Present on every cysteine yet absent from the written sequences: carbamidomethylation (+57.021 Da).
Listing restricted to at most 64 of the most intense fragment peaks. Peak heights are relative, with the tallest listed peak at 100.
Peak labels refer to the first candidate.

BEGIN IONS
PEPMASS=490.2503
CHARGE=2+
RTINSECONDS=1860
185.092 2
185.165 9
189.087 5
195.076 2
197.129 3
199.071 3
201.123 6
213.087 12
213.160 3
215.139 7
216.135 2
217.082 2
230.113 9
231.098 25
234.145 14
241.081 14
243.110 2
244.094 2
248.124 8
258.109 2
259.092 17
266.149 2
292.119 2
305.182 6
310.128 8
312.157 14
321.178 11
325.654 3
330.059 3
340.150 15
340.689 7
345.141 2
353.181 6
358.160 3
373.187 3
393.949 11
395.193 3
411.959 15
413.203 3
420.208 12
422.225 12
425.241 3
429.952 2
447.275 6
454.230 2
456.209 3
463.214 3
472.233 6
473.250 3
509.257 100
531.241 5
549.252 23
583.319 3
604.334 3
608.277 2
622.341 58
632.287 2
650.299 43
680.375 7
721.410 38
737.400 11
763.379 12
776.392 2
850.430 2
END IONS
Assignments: VI-CO internal = 185.165 | ST internal = 189.087 | IS internal = 201.123 | VI internal = 213.160 | y2-H2O = 216.135 | a2 = 231.098 | y2 = 234.145 | b2-H2O = 241.081 | b2 = 259.092 | y3 = 321.178 | b3-H2O = 340.150 | b3 = 358.160 | y4 = 422.225 | y5 = 509.257 | y6-H2O = 604.334 | y6 = 622.341 | y7 = 721.410
Candidates: {"Q(deam)EVISTSSK": "99%"}
PTMs: deamidation on Q1 | Formula: C40H70N10O18 | Calculated mass: 978.4870 Da | Error: -0.9 ppm | Bonds covered: 6 of 8 | Protein: Small ribosomal subunit protein RACK1 (RACK1, P63244) | Position in protein: 272-280 | Precursor neutral mass: 978.486 Da | Residues the ladder does not order: Q1-E2, S8-K9
Apparently also in the isolation window: ESLTEDASK/2 at m/z 490.24, with b2 = 217.082 | y3 = 305.182 | y4 = 420.208 | y5 = 549.252 | y6 = 650.299 | y7 = 763.379

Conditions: Material from Homo sapiens was analysed. The sample: run type: fraction series; material: cell lysate tryptic digest; method: 2D SCX-RP UHPLC-MS/MS, short gradients; fraction: SCX flow-through. For digestion, trypsin was used. Tandem mass spectra were obtained by HCD.